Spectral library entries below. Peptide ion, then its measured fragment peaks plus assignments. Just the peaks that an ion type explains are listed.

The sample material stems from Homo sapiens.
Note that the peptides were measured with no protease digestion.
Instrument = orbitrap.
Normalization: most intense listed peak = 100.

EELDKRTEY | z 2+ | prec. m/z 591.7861
[84.045,9%] imm. E-H2O, [84.082,7%] imm. K-NH3, [86.097,14%] imm. L/I, [102.056,7%] a1
[136.076,7%] imm. Y, [182.081,3%] y1, [231.099,10%] a2, [241.082,7%] b2-H2O
[259.092,11%] b2, [348.688,3%] y5++, [406.202,2%] y6++, [518.259,4%] y8-H2O++
[568.275,7%] y4, [696.370,24%] y5, [753.386,3%] b6-H2O, [811.392,20%] y6
[924.480,36%] y7, [983.480,15%] b8-H2O, [1001.491,17%] b8, [1053.521,5%] y8
[1182.565,100%] precursor
Reliability: very high

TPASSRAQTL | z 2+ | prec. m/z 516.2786
[74.061,11%] a1, [84.046,4%] imm. Q-NH3, [86.097,8%] imm. L/I, [132.102,5%] y1
[141.103,7%] PA-CO internal, [169.098,9%] PA internal, [171.113,25%] a2, [199.109,18%] b2
[233.150,11%] y2, [252.135,3%] b3-H2O, [270.146,8%] b3, [675.383,9%] y6
[762.414,51%] y7, [781.397,4%] b8-H2O, [799.409,24%] b8, [815.440,6%] y8-H2O
[833.453,77%] y8, [900.459,3%] b9, [912.494,21%] y9-H2O, [930.505,100%] y9
Reliability: very high

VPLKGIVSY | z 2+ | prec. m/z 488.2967
[70.066,50%] imm. P, [72.082,99%] imm. V, [84.081,10%] imm. K-NH3, [86.097,64%] imm. L/I
[136.076,41%] imm. Y, [169.134,10%] a2, [182.081,96%] y1, [197.128,10%] b2
[211.144,10%] b4-NH3++, [251.103,7%] y2-H2O, [269.113,69%] y2, [339.239,11%] PLK internal
[398.276,9%] KGIV internal, [509.345,12%] PLKGI internal, [580.419,30%] a6, [608.413,46%] b6
[666.384,12%] y6, [679.486,10%] a7, [707.482,25%] b7, [766.517,9%] a8
[779.469,14%] y7, [794.511,12%] b8, [858.509,10%] y8-H2O, [876.518,100%] y8
Reliability: very high

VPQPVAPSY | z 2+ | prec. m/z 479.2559
[70.066,33%] imm. P, [72.082,29%] imm. V, [84.045,6%] imm. Q-NH3, [136.076,59%] imm. Y
[182.082,100%] y1, [268.166,3%] PVA internal, [325.187,3%] b3, [366.167,3%] y3
[422.241,6%] b4, [493.277,2%] PQPVA internal, [592.346,16%] b6, [761.391,4%] y7
Reliability: very high